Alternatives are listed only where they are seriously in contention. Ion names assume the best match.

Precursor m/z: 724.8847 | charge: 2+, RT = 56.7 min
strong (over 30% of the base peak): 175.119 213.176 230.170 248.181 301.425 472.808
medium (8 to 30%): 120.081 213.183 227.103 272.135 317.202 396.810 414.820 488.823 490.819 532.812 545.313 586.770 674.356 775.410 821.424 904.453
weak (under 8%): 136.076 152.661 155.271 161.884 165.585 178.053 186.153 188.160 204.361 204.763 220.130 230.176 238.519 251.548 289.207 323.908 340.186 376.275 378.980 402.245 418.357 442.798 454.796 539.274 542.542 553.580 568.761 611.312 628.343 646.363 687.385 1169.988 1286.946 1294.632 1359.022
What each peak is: imm. F 120.08; y(1)+ 175.12; cleaved tag 230.17; y(2)-NH3+ 272.14; a(1)+ 289.21; b(1)+ 317.20; int(PEI) 340.19; y(3)+ 402.25; b(3)+ 545.31; y(5)-NH3+ 611.31; y(5)+ 628.34; a(4)+ 646.36; b(4)+ 674.36; y(6)+ 775.41; b(5)+ 821.42; y(7)+ 904.45
Leading candidate: (tmt)-SIDEFPEINR
Probability: 0.99
Other contenders: none
Modifications: a TMT 6/10/11-plex tag on the N-terminus
Formula: C61[13C]4H102N15[15N]O21
Precursor error: +2.7 ppm
Share of listed intensity explained: 35%
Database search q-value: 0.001
Source protein: GATOR1 complex protein DEPDC5 (Depdc5, P61460)
Order not fixed by the main ion series: I2-D3, P6-E7, I8-N9

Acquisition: Sample source (organism): Mus musculus. The sample: run type: fraction series; material: hippocampus; time: 12 months of age; extract: RIPA-insoluble fraction (8 M urea, 2% SDS); tmt mix: wild type and N40K transgenic; fraction: 30. Protease for the digest: trypsin. Data were collected with HCD fragmentation on Q Exactive HF.